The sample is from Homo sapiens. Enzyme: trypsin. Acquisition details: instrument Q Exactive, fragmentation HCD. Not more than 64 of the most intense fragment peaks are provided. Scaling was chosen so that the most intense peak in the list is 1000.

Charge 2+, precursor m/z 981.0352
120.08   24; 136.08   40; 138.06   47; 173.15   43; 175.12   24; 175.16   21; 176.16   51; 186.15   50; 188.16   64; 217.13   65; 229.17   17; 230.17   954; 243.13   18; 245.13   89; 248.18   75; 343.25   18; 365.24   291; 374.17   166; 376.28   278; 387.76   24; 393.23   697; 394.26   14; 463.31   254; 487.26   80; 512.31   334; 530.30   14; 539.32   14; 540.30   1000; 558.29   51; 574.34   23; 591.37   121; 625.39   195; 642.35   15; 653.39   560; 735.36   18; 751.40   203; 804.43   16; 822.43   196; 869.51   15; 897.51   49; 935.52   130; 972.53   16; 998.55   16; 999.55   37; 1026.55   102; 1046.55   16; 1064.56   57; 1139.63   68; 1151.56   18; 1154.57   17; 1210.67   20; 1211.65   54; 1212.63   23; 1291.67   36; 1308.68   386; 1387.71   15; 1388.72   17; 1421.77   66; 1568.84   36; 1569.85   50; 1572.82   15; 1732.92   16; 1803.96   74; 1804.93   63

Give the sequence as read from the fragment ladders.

Neutral mass 1960.056 Da (precursor m/z 981.0352, 2+).

y ions, from the C-terminus, starting at water plus a proton (19.018):
y1 376.28: +357.26 = K(+229.16)
y2 463.31: +87.03 = S
y3 591.37: +128.06 = Q
y4 751.40: +160.03 = C(+57.02)
y5 822.43: +71.03 = A
y6 935.52: +113.09 = L/I
y7 1064.56: +129.04 = E
y9 1308.68: +244.12 = perhaps F + P, or L/I + M (order unknown)
y10 1421.77: +113.09 = L/I
y11 1568.84: +147.07 = F
MH+ exceeds the last y ion by 392.22, corresponding to Y with the terminal +229.16

b series, reading in from the N-terminus, initial value a proton (1.007):
b1 393.23: +392.22 = Y with the terminal +229.16
b2 540.30: +147.07 = F
b3 653.39: +113.09 = L/I
b5 897.51: +244.12 = perhaps F + P, or L/I + M (order unknown)
b6 1026.55: +129.04 = E
b7 1139.63: +113.08 = L/I
b8 1210.67: +71.04 = A

That gives (tmt)-YFL[gap 244.12]ELAC(cam)QSK(tmt); these steps do not settle the rest. L = Leu or Ile.

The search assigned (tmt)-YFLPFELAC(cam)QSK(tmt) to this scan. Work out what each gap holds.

Gap 244.12 -> PF (244.121)
Whole peptide: calculated 1960.053 Da, measured 1960.056.

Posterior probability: 0.99
Peaks accounted for: 376.28 = y1 | 463.31 = y2 | 591.37 = y3 | 751.40 = y4 | 822.43 = y5 | 935.52 = y6 | 1064.56 = y7 | 1308.68 = y9 | 1421.77 = y10 | 1568.84 = y11 | 393.23 = b1 | 540.30 = b2 | 653.39 = b3 | 897.51 = b5 | 1026.55 = b6 | 1139.63 = b7 | 1210.67 = b8 | 574.34 = y3-NH3 | 804.43 = y5-H2O | 1046.55 = y7-H2O | 365.24 = a1 | 512.31 = a2 | 625.39 = a3 | 869.51 = a5 | 998.55 = a6 | 217.13 = int PF-CO | 243.13 = int EL | 245.13 = int PF | 374.17 = int PFE | 487.26 = int LPFE | 558.29 = int PFELA | 120.08 = immonium F | 136.08 = immonium Y | 230.17 = tag ion | 1569.85 = y11 M+1